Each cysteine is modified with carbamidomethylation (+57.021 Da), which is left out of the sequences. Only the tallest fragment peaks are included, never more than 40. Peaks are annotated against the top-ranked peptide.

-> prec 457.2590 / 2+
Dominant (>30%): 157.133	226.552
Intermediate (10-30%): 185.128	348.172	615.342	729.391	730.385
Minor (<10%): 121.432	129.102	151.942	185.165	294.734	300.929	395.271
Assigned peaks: {"y6": 615.342, "y7": 729.391, "b2": 185.128, "y1-H2O": 129.102, "a2": 157.133}
First choice: AINPNGSLK, likely
Precursor neutral mass: 912.503 Da

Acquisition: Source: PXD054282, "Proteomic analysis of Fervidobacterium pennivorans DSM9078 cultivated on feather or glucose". organism=Fervidobacterium pennivorans DSM 9078. Sample conditions: strain: DSM 9078; genome: CP003260. The digesting enzyme was trypsin. Instrument for these spectra: Orbitrap Exploris 480.